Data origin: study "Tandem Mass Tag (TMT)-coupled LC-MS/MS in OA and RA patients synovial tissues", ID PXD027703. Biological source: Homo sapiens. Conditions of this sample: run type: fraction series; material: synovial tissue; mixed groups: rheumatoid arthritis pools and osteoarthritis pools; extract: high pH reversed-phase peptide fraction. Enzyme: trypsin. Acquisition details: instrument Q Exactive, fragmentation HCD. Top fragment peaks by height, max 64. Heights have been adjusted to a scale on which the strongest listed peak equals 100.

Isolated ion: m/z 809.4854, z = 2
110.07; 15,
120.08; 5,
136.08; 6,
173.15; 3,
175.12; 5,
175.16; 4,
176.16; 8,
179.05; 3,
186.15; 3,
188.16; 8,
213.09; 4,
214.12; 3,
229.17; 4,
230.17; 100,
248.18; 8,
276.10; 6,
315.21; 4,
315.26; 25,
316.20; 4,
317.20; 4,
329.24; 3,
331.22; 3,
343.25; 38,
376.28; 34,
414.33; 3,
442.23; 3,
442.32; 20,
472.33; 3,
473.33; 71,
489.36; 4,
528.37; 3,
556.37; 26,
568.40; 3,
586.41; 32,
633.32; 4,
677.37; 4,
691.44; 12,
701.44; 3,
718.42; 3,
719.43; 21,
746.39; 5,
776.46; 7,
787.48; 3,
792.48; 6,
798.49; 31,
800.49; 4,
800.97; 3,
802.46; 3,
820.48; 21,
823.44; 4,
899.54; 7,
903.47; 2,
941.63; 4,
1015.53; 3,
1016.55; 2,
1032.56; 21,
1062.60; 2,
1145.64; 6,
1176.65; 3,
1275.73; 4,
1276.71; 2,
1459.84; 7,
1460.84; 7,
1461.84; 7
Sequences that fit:
  [TMT6plex]-IVNYTPDLPK[TMT6plex], probability 0.99
Molecular formula: C70[13C]8H126N14[15N]2O20 | Theoretical neutral mass: 1616.9543 Da | Error: +1.2 ppm | Bonds covered: 9 of 9 | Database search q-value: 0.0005 | Protein: Stromelysin-1 (MMP3, P08254) | Observed mass: 1616.956 Da | Order not shown by the fragments: none
Peak identities:
immonium Y: 136.08
int PD: 213.09
int VN: 214.12
tag ion: 230.17
a1: 315.26
b1: 343.25
y1: 376.28
a2: 414.33
b2: 442.32
y2: 473.33
a3: 528.37
b3: 556.37
y3-H2O: 568.40
y3: 586.41
a4: 691.44
y4: 701.44
b4: 719.43
a5: 792.48
y5: 798.49
precursor-NH3++: 800.97
b5: 820.48
y6: 899.54
b7-NH3: 1015.53
b7: 1032.56
y7: 1062.60
b8: 1145.64
y8: 1176.65
y9: 1275.73